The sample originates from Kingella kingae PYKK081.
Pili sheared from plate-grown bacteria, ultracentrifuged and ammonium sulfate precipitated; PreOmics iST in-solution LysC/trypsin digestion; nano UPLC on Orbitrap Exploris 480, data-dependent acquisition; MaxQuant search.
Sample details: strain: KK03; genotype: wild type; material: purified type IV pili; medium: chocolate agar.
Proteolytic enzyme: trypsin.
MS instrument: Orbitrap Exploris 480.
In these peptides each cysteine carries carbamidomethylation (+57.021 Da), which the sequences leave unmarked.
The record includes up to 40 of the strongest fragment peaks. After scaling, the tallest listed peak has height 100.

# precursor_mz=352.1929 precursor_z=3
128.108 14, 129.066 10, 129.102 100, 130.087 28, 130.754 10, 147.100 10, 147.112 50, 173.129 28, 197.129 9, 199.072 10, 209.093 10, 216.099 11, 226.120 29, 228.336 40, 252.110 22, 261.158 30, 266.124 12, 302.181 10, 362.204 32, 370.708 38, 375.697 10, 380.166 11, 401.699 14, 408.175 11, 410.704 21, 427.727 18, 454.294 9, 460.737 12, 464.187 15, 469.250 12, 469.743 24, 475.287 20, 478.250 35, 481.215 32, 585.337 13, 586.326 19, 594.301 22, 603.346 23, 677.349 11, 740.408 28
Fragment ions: y1 (147.112), y2 (261.158), y3 (362.204), y4 (475.287), y5 (603.346), y5++ (302.181), y6 (740.408), y6++ (370.708), y7++ (427.727), y8++ (478.250), y1-H2O (129.102), y1-NH3 (130.087), y5-H2O (585.337), y5-NH3 (586.326), y8-H2O++ (469.250), y8-NH3++ (469.743), a2 (173.129), internal TN (216.099), internal NH (252.110), internal HQ (266.124), internal NHQ (380.166), internal TNHQ (481.215)
Assignment: VTNHQITNK, probability 0.99
Chemical formula: C44H75N15O15
Cleavages seen: 8 of 8
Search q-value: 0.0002
Protein match: PilC2 (pilC2, B6SE68)
Location: 1355-1363
Protein's organism: Kingella kingae
Precursor neutral mass: 1053.557 Da